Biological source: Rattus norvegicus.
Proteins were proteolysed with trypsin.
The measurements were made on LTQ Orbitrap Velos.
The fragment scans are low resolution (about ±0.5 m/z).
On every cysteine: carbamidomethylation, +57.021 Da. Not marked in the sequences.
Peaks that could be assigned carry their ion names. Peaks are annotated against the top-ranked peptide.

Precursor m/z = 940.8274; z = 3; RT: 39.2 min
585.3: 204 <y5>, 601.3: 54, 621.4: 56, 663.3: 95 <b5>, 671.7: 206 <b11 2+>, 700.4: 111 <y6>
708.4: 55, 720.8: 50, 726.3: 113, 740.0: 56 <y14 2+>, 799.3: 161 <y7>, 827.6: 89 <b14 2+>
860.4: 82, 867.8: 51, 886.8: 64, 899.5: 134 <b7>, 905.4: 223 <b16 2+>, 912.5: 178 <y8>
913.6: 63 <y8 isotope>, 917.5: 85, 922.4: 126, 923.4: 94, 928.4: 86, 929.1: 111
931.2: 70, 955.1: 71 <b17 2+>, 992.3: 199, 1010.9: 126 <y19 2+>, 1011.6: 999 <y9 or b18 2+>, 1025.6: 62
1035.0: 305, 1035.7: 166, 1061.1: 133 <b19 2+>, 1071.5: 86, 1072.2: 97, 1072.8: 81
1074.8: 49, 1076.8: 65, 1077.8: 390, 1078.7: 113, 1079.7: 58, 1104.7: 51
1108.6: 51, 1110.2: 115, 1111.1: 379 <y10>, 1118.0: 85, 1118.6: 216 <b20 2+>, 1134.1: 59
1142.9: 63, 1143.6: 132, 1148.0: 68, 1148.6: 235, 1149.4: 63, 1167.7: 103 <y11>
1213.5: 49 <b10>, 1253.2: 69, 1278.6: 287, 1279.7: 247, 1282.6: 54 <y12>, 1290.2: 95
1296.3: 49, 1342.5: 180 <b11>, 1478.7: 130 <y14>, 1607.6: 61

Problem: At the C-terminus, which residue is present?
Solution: Lysine, written K.

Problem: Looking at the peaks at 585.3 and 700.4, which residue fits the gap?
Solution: The step is 115.1; aspartate (D) has residue mass 115.0 and matches it.

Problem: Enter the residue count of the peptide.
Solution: It contains 25 residues.

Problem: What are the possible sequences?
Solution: RDYIDHVSQVEPVDGVVLVDPELVK
Confidence: near certain

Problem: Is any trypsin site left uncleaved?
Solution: Cleavage did not occur after R1; the total is 1.

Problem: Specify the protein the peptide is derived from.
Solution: S-arrestin (Sag, P15887), residues 30 to 54 (not unique: other genes encoding it, 1).

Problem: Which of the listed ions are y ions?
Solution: y5, y6, y7, y8, y10, y11, y12, y14 and y19.